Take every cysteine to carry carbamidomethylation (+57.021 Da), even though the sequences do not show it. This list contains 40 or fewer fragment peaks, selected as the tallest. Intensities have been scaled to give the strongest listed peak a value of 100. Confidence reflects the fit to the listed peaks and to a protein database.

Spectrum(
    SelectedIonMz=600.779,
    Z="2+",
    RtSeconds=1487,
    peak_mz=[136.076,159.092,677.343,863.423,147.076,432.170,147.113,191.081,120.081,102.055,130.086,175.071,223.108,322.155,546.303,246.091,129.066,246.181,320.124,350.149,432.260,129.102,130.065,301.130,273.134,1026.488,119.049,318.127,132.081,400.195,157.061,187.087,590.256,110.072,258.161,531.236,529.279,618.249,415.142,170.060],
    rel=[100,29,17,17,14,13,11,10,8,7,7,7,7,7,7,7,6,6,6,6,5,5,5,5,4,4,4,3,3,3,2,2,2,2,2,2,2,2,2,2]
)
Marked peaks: y1 = 147.113; y2 = 246.181; y3 = 432.260; y4 = 546.303; y5 = 677.343; y6 = 863.423; y7 = 1026.488; b2 = 175.071; y1-H2O = 129.102; y1-NH3 = 130.086; y4-NH3 = 529.279; b2-H2O = 157.061; b3-H2O = 320.124; a2 = 147.076; internal-MN = 246.091; internal-NW-CO = 273.134; internal-NW = 301.130; internal-WM = 318.127; internal-YW-CO = 322.155; internal-YW = 350.149; internal-NWV = 400.195; internal-WMN = 432.170; internal-MNWV = 531.236; internal-WMNW = 618.249; imm Y = 136.076; imm W = 159.092
Top hit: SSYWMNWVK
Confidence in the match: 99%
Intensity explained: 82%
Bonds covered: 7 of 8
Order not fixed by the main ion series: none

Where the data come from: Peptides were produced with trypsin as the protease. MS2 spectra: HCD, acquired on Q Exactive HF.